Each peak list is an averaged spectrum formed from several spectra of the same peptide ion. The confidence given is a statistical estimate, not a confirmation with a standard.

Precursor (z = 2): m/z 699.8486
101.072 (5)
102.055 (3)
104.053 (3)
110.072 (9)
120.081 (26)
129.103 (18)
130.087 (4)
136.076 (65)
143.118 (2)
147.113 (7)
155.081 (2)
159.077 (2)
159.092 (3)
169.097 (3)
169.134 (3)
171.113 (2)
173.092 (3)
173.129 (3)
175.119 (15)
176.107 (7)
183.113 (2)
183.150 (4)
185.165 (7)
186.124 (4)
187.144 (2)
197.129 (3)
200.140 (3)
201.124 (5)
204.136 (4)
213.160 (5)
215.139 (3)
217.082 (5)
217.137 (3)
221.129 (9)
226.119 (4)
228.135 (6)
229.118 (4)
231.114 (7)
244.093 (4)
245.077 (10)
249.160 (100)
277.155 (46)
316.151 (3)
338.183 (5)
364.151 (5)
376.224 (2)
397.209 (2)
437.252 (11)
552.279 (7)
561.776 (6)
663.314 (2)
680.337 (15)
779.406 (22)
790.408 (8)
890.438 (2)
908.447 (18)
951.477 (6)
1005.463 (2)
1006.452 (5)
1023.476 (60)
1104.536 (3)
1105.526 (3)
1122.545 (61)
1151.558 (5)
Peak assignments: 101.072 [imm. Q], 102.055 [imm. E], 136.076 [imm. Y], 175.119 [y1], 185.165 [IV-CO internal], 200.140 [VQ-CO internal], 201.124 [EV-CO internal], 213.160 [IV internal], 217.082 [N[+0.9840]E-CO internal], 228.135 [VQ internal], 229.118 [EV internal], 244.093 [QD internal], 245.077 [N[+0.9840]E internal], 249.160 [a2], 277.155 [b2], 338.183 [y2], 376.224 [b3], 437.252 [y3], 552.279 [y4], 561.776 [y9(2+)], 663.314 [y5-NH3], 680.337 [y5], 779.406 [y6], 890.438 [y7-H2O], 908.447 [y7], 1005.463 [y8-H2O], 1006.452 [y8-NH3], 1023.476 [y8], 1104.536 [y9-H2O], 1105.526 [y9-NH3], 1122.545 [y9]
Interpretation: YIVN[+0.9840]EVQDVYR - confident
PTMs: deamidation on N4
Formula: C63H95N15O21
Calculated monoisotopic mass: 1397.6827 Da
Share of listed intensity explained: 75%
Backbone bonds with an ion: 9 of 10
Species: Escherichia coli

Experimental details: The analysed material came from Escherichia coli. The peptide ions were fragmented by HCD.